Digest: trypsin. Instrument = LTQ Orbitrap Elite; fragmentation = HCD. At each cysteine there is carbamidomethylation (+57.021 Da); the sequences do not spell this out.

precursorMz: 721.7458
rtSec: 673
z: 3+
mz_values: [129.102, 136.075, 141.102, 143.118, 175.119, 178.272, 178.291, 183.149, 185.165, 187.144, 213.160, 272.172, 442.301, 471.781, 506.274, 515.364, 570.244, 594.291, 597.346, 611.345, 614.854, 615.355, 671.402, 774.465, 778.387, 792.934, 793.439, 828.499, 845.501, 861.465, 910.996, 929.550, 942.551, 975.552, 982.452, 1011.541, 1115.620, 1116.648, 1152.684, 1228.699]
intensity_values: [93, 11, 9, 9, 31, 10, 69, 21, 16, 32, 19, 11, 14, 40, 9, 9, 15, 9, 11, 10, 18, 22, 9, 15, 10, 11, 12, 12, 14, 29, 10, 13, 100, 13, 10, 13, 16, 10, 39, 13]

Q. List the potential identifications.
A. TLKVHSCGKPIPACVVLKR
Confidence: almost certain

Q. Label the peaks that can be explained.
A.
175.119 y_1
185.165 internal VL-28
187.144 a_2
213.160 internal VL
442.301 b_4
471.781 y_8^2+
506.274 b_9^2+
515.364 y_4
611.345 b_11^2+
774.465 y_6
792.934 y_14^2+
793.439 y_14^2+ isotope
845.501 y_7
861.465 y_15^2+
910.996 y_16^2+
942.551 y_8
1011.541 b_9
1152.684 y_10

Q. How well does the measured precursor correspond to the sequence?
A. By calculation the m/z is 721.7466, which means an error of -1.1 ppm.